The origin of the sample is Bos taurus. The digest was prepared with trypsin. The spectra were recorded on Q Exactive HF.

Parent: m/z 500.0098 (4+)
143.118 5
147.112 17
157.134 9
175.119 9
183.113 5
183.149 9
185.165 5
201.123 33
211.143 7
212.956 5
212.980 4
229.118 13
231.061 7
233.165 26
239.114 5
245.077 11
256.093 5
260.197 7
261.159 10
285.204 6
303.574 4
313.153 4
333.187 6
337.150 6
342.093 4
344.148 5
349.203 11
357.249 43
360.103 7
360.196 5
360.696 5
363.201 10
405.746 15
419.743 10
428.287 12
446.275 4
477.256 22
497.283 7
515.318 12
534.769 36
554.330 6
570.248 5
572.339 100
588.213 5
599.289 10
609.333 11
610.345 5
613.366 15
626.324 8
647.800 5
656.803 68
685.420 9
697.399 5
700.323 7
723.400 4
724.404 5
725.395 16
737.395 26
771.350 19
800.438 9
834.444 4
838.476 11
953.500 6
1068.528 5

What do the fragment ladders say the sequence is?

Precursor m/z = 500.0098, charge = 4+, neutral mass = 1996.010 Da.

y series, C-terminal residue first, counted from water plus a proton (19.018):
y1 147.112: +128.094 = K
y2 260.197: +113.085 = L/I
y3 357.249: +97.052 = P
y4 428.287: +71.038 = A
y5 515.318: +87.031 = S
y6 572.339: +57.021 = G
y7 685.420: +113.081 = L/I
What remains between the final y ion and the whole peptide (MH+)? 1311.60 = a stretch of undetermined residues

b series read N-terminus first; origin at a proton (1.007):
b2 285.204: +284.197 = a gap that fits K + R (order open)
b4 497.283: +212.079 = a gap that fits D + P (order open)
b5 626.324: +129.041 = E
b6 725.395: +99.071 = V
b7 838.476: +113.081 = L/I
b8 953.500: +115.024 = D
b9 1068.528: +115.028 = D

b 1068.528 plus y 685.420 differs from the neutral mass plus two protons by 244.08 = a gap that fits D + E, or M(+15.99) + P (order open)

That gives <284.197><212.079>EVLDD<244.08>LGSAPLK; these steps do not settle the rest. Mass does not tell L from I, so L stands for either.

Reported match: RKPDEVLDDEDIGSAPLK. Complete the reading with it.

284.197: RK, 284.196 by calculation
212.079: PD, 212.080 by calculation
244.08: ED, 244.070 by calculation
Total: 1996.011 Da calculated, 1996.010 Da from the precursor.

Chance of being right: 99%
Ion assignments: 147.112 (y(1)) | 183.149 (internal PL-28) | 201.123 (internal EV-28) | 211.143 (internal PL) | 229.118 (internal EV) | 231.061 (internal DD) | 245.077 (internal DE) | 260.197 (y(2)) | 285.204 (b(2)) | 342.093 (internal DDE-18) | 344.148 (internal DEV) | 357.249 (y(3)) | 360.103 (internal DDE) | 363.201 (b(6)^2) | 419.743 (b(7)^2) | 428.287 (y(4)) | 477.256 (b(8)^2) | 497.283 (b(4)) | 515.318 (y(5)) | 534.769 (b(9)^2) | 554.330 (y(6)-18) | 572.339 (y(6)) | 599.289 (b(10)^2) | 626.324 (b(5)) | 647.800 (b(11)-18^2) | 656.803 (b(11)^2) | 685.420 (y(7)) | 697.399 (a(6)) | 725.395 (b(6)) | 838.476 (b(7)) | 953.500 (b(8)) | 1068.528 (b(9))